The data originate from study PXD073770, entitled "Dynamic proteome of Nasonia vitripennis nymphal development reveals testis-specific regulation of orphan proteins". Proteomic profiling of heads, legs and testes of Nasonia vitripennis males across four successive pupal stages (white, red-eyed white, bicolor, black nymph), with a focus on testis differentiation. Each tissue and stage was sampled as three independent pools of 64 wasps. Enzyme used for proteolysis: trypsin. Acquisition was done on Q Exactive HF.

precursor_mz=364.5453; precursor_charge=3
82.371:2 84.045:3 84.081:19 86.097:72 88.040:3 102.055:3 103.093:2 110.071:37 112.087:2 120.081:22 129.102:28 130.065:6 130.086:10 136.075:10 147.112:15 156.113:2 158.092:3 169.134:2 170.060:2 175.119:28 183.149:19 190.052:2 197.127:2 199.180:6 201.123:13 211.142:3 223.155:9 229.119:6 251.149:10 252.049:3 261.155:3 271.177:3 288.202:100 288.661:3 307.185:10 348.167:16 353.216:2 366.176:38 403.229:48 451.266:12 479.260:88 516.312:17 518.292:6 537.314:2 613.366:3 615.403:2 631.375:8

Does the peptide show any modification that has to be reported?
Modifications to report: none.

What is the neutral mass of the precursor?
In daltons, 1090.614, from (m/z − 1.00728) × 3.

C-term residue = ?
R = arginine.

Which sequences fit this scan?
HIDLPIDIR (99%)

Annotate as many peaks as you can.
288.202 = y_2 | 479.260 = b_4 | 86.097 = imm L/I | 403.229 = y_3 | 366.176 = b_3 | 110.071 = imm H | 175.119 = y_1 | 183.149 = internal LP-CO | 516.312 = y_4 | 348.167 = b_3-H2O | 201.123 = internal ID-CO | 451.266 = a_4 | 251.149 = b_2 | 307.185 = y_5 2+ | 223.155 = a_2 | 229.119 = internal ID | 271.177 = y_2-NH3 | 158.092 = y_1-NH3 | 88.040 = imm D | 613.366 = y_5 | 211.142 = internal LP | 288.661 = b_5 2+ | 112.087 = imm R-NH3

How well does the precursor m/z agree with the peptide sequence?
The mass error is +0.5 ppm, as the calculated m/z is 364.5451.